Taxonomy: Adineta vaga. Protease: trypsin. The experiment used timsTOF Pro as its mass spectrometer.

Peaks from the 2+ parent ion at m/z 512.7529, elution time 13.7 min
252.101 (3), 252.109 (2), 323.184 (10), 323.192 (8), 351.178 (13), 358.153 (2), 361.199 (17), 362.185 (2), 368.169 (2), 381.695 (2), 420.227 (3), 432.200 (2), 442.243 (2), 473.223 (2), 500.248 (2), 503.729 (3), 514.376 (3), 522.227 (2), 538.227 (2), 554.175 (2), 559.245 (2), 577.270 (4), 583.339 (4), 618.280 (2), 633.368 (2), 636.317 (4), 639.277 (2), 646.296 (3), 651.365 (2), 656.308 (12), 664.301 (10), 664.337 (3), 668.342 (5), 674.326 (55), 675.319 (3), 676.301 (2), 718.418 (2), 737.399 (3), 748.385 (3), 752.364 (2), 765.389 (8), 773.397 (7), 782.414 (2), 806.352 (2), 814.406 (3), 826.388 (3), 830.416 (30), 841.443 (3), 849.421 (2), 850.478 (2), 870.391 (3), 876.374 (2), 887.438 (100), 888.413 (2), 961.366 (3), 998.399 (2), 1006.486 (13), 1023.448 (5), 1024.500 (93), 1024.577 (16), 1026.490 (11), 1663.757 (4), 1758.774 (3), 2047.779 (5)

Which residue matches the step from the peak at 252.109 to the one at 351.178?
The spacing comes out at 99.069. That corresponds to valine (V), residue mass 99.068.

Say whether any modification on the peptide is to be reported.
Negative.

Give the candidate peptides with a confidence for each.
HGGVPSEWR (confidence 0.99)

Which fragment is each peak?
252.109 → b3
323.184 → a4
351.178 → b4
361.199 → y2
577.270 → y4
646.296 → b7-H2O
664.301 → b7
674.326 → y5
773.397 → y6
830.416 → y7
887.438 → y8
1024.500 → precursor

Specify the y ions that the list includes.
y2, y4, y5, y6, y7 and y8.

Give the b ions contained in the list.
b3, b4 and b7.